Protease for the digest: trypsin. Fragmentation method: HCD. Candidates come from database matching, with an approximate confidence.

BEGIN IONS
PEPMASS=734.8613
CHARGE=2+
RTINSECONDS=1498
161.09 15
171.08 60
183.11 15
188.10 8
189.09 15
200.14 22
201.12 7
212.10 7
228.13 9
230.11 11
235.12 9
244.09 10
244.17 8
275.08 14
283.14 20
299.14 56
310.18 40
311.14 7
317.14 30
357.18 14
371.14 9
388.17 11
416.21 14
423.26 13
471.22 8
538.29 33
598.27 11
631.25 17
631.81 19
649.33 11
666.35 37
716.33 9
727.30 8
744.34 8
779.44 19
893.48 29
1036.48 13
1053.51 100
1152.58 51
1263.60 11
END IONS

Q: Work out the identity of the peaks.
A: y2+ +YK (310.18); y3+ +I (423.26); y4+ +D (538.29); y5+ +Q (666.35); y6+ +I (779.44); y7+ +N (893.48); y8+ +C(+57.02) (1053.51); y9+ +V (1152.58); b2+ +ST (189.09); b3+ +Q (317.14); b4+ +V (416.21); y8-NH3+ (1036.48); y10-NH3+ (1263.60); y10-H2O++ (631.81); b2-H2O+ (171.08); b3-H2O+ (299.14); a2+ (161.09); internal QV-CO (200.14); internal TQ-H2O (212.10); internal QV (228.13); internal TQ (230.11); internal QD (244.09); internal C(+57.02)N (275.08); internal IQD (357.18); internal QVC(+57.02) (388.17); internal NIQD (471.22)

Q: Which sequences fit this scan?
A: STQVC(+57.02)NIQDIYK (99%)